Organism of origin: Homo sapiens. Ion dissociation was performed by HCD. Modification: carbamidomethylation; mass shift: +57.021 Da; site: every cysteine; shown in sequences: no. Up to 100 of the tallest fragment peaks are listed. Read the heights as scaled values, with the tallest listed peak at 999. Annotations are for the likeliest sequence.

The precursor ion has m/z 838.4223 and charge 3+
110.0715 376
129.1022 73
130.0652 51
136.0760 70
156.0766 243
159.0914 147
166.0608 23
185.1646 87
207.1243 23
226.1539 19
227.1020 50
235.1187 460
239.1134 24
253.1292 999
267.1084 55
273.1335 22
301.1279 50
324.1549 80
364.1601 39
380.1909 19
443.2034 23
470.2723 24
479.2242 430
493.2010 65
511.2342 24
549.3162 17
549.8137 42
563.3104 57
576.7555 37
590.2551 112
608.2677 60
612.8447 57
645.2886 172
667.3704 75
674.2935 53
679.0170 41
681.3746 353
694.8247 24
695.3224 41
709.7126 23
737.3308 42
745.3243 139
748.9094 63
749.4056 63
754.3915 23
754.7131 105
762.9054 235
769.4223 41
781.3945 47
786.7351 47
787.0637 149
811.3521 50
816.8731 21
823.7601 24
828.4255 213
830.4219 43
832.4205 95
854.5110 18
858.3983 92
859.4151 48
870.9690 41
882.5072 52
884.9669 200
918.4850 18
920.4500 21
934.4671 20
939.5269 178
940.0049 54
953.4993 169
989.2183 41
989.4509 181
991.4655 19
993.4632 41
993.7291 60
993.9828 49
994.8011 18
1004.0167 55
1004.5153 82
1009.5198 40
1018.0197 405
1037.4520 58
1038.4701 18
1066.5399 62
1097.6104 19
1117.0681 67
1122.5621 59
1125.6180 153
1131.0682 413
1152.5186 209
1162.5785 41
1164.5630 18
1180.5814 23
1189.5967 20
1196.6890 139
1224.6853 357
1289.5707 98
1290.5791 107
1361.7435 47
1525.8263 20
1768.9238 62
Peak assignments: 110.0715 (immonium H), 136.0760 (immonium Y), 156.0766 (y1), 159.0914 (immonium W), 227.1020 (int(EP)), 235.1187 (y2-H2O), 239.1134 (int(HE-CO)), 253.1292 (y2), 267.1084 (int(HE)), 273.1335 (int(HY-CO)), 301.1279 (int(HY)), 324.1549 (int(PEP)), 364.1601 (y3-H2O), 380.1909 (int(IHE)), 470.2723 (b9²⁺), 479.2242 (y4), 493.2010 (int(HEPE)), 511.2342 (int(MIHE)), 563.3104 (b10²⁺), 576.7555 (y9²⁺), 590.2551 (y5-H2O), 608.2677 (y5), 612.8447 (b11²⁺), 645.2886 (y10²⁺), 681.3746 (b12²⁺), 694.8247 (y11²⁺), 745.3243 (y6), 754.3915 (b13-NH3²⁺), 762.9054 (b13²⁺), 769.4223 (b7), 828.4255 (b14²⁺), 832.4205 (parent-H2O³⁺), 858.3983 (y7), 882.5072 (b8), 884.9669 (b15²⁺), 939.5269 (b9), 953.4993 (b16²⁺), 989.4509 (y8), 1018.0197 (b17²⁺), 1066.5399 (b18²⁺), 1122.5621 (b19-NH3²⁺), 1125.6180 (b10), 1131.0682 (b19²⁺), 1152.5186 (y9), 1196.6890 (a11), 1224.6853 (b11), 1289.5707 (y10), 1290.5791 (y10 isotope), 1361.7435 (b12), 1768.9238 (b15)
Leading candidate: RLGVQQSLGWVHYMIHEPEPH [99%]
Modified residues: none | Chemical formula: C114H169N33O30S | Theoretical neutral mass: 2512.2434 Da | Matched intensity: 78% | Bond coverage: 14 of 20 | Source protein: Cyclin-dependent kinases regulatory subunit 2 (CKS2, P33552) | Organism: Homo sapiens | Residues the ladder does not order: R1-S7